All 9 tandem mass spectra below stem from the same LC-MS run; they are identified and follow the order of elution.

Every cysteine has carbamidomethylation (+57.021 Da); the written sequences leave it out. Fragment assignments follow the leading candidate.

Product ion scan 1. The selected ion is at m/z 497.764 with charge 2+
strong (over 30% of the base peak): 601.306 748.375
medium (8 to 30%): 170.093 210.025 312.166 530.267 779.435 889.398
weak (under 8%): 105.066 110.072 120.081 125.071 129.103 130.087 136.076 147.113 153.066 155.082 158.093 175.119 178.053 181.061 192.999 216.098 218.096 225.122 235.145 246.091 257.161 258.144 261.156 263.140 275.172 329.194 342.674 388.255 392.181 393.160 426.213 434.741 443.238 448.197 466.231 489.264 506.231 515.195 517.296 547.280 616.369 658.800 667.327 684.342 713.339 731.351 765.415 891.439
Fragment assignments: 147.113 y1, 275.172 y2, 388.255 y3, 517.296 y4, 616.369 y5, 779.435 y6, 216.098 b2, 129.103 y1-H2O, 130.087 y1-NH3, 257.161 y2-H2O, 258.144 y2-NH3, 136.076 immonium Y
Peptide: SQYVELQK
Reliability: 90%
PTMs: none | Theoretical neutral mass: 993.5131 Da | Source protein: AB hydrolase-1 domain-containing protein (CHLRE_11g481250v5, A0A2K3D8Q3) | Organism: Chlamydomonas reinhardtii | Order not fixed by the main ion series: S1-Q2

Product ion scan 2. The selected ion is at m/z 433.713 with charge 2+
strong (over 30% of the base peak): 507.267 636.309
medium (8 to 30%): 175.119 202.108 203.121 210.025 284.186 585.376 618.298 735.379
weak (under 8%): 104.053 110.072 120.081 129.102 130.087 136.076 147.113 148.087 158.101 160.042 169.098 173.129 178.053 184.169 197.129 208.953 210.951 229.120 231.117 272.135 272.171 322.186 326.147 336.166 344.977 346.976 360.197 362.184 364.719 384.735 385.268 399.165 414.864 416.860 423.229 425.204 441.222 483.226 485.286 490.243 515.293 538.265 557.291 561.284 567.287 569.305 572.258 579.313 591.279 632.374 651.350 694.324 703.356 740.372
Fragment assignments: 175.119 y1, 360.197 y3, 507.267 y4, 636.309 y5, 735.379 y6, 231.117 b2, 272.135 y2-NH3, 490.243 y4-NH3, 618.298 y5-H2O, 203.121 a2, 425.204 parent-NH3^2, 229.120 int. VE, 104.053 immonium M, 120.081 immonium F
Peptide: MVEFANR
Reliability: 99%
PTMs: none | Theoretical neutral mass: 865.4116 Da | Source protein: Plasma membrane ATPase (PMA2, Q93Z22) | Organism: Chlamydomonas reinhardtii | Order not fixed by the main ion series: A5-N6

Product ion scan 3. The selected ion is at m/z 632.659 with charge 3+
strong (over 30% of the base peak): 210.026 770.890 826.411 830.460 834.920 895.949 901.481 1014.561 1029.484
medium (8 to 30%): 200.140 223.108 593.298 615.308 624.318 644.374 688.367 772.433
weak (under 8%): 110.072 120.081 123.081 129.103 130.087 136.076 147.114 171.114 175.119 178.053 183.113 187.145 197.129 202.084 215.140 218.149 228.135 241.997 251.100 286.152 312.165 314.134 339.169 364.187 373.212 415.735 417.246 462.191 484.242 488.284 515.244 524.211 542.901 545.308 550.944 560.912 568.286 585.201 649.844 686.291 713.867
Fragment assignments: 175.119 y1, 417.246 y3, 488.284 y4, 688.367 y6, 1029.484 y9, 515.244 y9^2, 593.298 y10^2, 649.844 y11^2, 713.867 y12^2, 770.890 y13^2, 834.920 y14^2, 228.135 b2, 286.152 y2-H2O, 826.411 y14-NH3^2, 339.169 b3-NH3, 200.140 a2
Peptide: NLQNQLRPEDAEALER
Reliability: 99%
PTMs: none | Theoretical neutral mass: 1894.9497 Da | Source protein: C3H1-type domain-containing protein (CHLRE_03g145407v5, A0A2K3DVB8) | Organism: Chlamydomonas reinhardtii | Order not fixed by the main ion series: N1-L2, P8-D10, A11-E12, L14-E15
Probably co-isolated: SYIEQVQLER [z=2] - 364.187 b3, 545.308 y4, 644.374 y5, 772.433 y6, 901.481 y7, 1014.561 y8

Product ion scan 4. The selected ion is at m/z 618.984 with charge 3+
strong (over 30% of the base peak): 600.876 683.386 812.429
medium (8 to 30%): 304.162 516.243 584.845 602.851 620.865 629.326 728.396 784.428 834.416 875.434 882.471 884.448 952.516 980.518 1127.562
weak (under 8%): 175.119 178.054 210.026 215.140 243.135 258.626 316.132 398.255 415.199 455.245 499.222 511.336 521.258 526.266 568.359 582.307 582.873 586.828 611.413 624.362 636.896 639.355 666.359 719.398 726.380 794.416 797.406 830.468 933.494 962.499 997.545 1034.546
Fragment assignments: 175.119 y1, 304.162 y2, 516.243 y4, 258.626 y4^2, 629.326 y5, 728.396 y6, 875.434 y7, 398.255 b3, 511.336 b4, 568.359 b5, 683.386 b6, 812.429 b7, 455.245 b8^2, 980.518 b9, 1127.562 b10, 882.471 y8-CH4SO, 666.359 b6-NH3, 794.416 b7-H2O, 784.428 a7, 316.132 int. PAM[Oxidation], 415.199 int. PAM[Oxidation]V
Peptide: RQILGDEPAM[Oxidation]VLPDER
Reliability: 99%
PTMs: oxidation on M10 | Theoretical neutral mass: 1853.9305 Da | Source protein: Mitochondrial NADH:ubiquinone oxidoreductase 13 kDa subunit (CHLRE_03g204650v5, Q6QIV9) | Organism: Chlamydomonas reinhardtii | Order not fixed by the main ion series: R1-I3, P13-D14

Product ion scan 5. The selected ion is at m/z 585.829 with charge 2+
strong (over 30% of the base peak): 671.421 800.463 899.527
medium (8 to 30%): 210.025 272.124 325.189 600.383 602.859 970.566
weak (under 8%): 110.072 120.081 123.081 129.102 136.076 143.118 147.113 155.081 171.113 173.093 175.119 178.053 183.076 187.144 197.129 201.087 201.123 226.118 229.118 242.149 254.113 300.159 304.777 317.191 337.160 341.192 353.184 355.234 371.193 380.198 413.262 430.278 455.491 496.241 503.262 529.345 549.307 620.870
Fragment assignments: 175.119 y1, 317.191 y3, 430.278 y4, 529.345 y5, 600.383 y6, 671.421 y7, 800.463 y8, 899.527 y9, 970.566 y10, 201.087 b2, 272.124 b3, 371.193 b4, 183.076 b2-H2O, 254.113 b3-H2O, 353.184 b4-H2O, 173.093 a2, 143.118 int. AV-CO, 171.113 int. AV, 201.123 int. VE-CO, 229.118 int. VE, 242.149 int. AAV, 355.234 int. AAVL
Peptide: EAAVEAAVLAAR
Reliability: 99%
PTMs: none | Theoretical neutral mass: 1169.6404 Da | Source protein: Uncharacterized protein (CHLRE_05g242858v5, A0A2K3DSE3) | Organism: Chlamydomonas reinhardtii | Order not fixed by the main ion series: E1-A2

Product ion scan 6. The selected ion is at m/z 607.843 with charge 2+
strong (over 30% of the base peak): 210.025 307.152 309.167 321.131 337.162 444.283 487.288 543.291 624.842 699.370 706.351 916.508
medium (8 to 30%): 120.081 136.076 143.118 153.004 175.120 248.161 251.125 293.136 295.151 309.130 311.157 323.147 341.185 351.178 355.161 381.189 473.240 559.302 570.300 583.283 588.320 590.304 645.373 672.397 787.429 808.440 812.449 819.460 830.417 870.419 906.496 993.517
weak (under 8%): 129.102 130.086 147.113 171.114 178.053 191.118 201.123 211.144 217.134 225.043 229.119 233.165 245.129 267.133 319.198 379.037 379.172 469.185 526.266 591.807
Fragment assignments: 147.113 y1, 248.161 y2, 444.283 y4, 559.302 y5, 672.397 y6, 819.460 y7, 916.508 y8, 171.114 b2, 543.291 b5, 129.102 y1-H2O, 130.086 y1-NH3, 526.266 b5-NH3, 143.118 a2, 473.240 int. PFID, 120.081 immonium F
Peptide: AVQPFIDPVTK
Reliability: 99%
PTMs: none | Theoretical neutral mass: 1213.6707 Da | Source protein: Uncharacterized protein (CHLRE_03g210961v5, A8JBW3) | Organism: Chlamydomonas reinhardtii | Order not fixed by the main ion series: A1-V2, P8-V9

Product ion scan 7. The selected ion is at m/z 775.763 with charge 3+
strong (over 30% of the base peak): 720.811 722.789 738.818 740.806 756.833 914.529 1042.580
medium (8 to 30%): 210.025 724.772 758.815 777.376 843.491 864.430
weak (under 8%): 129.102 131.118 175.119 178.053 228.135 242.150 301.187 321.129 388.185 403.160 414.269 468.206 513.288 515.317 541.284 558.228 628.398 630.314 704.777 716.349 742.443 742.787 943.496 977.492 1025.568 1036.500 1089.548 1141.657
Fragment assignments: 301.187 y3, 414.269 y4, 515.317 y5, 628.398 y6, 742.443 y7, 843.491 y8, 914.529 y9, 1042.580 y10, 1141.657 y11, 242.150 b2, 129.102 y1-H2O, 1025.568 y10-NH3, 513.288 y10-NH3^2, 468.206 b5-NH3
Peptide: LQGGEKVTGSVQVQATNLTLGPK
Reliability: 90%
PTMs: none | Theoretical neutral mass: 2324.2700 Da | Source protein: Uncharacterized protein (CHLRE_01g013700v5, A8HPF4) | Organism: Chlamydomonas reinhardtii | Order not fixed by the main ion series: L1-Q2, G3-Q12, G21-K23

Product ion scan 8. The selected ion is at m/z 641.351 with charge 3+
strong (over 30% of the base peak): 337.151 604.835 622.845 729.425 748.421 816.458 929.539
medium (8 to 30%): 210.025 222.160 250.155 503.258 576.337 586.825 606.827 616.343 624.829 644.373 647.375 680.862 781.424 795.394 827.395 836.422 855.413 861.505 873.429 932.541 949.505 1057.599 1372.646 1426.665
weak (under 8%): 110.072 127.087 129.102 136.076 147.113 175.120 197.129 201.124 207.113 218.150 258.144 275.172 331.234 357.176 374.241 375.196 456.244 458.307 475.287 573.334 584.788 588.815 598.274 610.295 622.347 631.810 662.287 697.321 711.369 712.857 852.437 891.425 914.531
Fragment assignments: 147.113 y1, 275.172 y2, 374.241 y3, 475.287 y4, 576.337 y5, 647.375 y6, 748.421 y7, 861.505 y8, 932.541 y9, 201.124 b2, 129.102 y1-H2O, 258.144 y2-NH3, 914.531 y9-H2O, 456.244 b5-H2O, 873.429 b10-H2O
Peptide: LSVSSTTASGVALTATTVQK
Reliability: 99%
PTMs: none | Theoretical neutral mass: 1921.0368 Da | Source protein: Uncharacterized protein (CHLRE_05g241950v5, A8I528) | Organism: Chlamydomonas reinhardtii | Order not fixed by the main ion series: L1-S2, V3-V11

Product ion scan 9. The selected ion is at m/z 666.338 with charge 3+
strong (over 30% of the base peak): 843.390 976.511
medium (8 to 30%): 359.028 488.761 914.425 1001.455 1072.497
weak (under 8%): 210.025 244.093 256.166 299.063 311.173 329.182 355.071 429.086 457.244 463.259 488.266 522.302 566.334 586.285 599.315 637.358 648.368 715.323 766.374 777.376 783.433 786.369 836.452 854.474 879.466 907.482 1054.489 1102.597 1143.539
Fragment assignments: 457.244 y3, 586.285 y4, 715.323 y5, 786.369 y6, 843.390 y7, 914.425 y8, 1001.455 y9, 1072.497 y10, 1143.539 y11, 256.166 b3, 783.433 b10, 854.474 b11, 1054.489 y10-H2O, 566.334 b7-H2O, 637.358 b8-H2O, 836.452 b11-H2O, 329.182 int. AGTV
Peptide: AALAGTVAAGAAASAGAEEFYK
Reliability: 99%
PTMs: none | Theoretical neutral mass: 1995.9902 Da | Order not fixed by the main ion series: A1-L3, A4-G10, F20-K22

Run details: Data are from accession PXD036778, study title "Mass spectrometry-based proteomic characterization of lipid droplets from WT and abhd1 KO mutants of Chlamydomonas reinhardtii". Taxon: Chlamydomonas reinhardtii. Conditions of this sample: material: isolated lipid droplets; treatment: nitrogen starvation; genotype: abhd1-2 knockout. The protein sample was treated with trypsin for digestion. Spectra from Q Exactive HF.